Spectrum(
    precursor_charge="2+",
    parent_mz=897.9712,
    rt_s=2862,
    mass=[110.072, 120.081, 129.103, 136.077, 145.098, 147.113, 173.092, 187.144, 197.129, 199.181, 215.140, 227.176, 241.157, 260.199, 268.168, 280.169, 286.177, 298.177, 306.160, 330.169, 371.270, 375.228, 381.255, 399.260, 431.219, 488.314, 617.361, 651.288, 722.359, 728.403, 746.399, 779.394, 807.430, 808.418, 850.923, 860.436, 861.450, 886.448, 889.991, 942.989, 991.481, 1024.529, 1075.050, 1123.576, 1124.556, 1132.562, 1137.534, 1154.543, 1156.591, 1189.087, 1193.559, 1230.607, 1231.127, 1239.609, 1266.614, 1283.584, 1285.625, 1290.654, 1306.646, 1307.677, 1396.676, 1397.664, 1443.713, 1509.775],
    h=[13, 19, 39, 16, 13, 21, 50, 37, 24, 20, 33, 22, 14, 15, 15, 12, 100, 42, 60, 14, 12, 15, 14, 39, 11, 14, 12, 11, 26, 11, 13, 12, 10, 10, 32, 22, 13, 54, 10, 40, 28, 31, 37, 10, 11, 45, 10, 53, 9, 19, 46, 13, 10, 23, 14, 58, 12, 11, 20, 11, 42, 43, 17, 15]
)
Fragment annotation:
129.103  y_1-H2O
136.077  imm Y
145.098  a_2
147.113  y_1
173.092  b_2
260.199  y_2
268.168  b_3-H2O
286.177  b_3
371.270  a_4
375.228  y_3
381.255  b_4-H2O
399.260  b_4
488.314  y_4
617.361  y_5
746.399  y_6
860.436  y_7
991.481  y_8
1137.534  y_9-NH3
1154.543  y_9
1283.584  y_10
1396.676  y_11
1509.775  y_12
Suggested sequence: TALLLEYMNEELDLK
Chance of being right: 0.99
Mods: none; Molecular formula: C80H131N17O27S; Mass error: +8.8 ppm; Bond coverage: 13 of 14; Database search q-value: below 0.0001; Neutral mass: 1793.928 Da

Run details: Species listed for the study: Nitratidesulfovibrio vulgaris str. Hildenborough and Methanococcus maripaludis S2. Enzyme: trypsin. Recorded with HCD fragmentation (instrument: Orbitrap Exploris 480).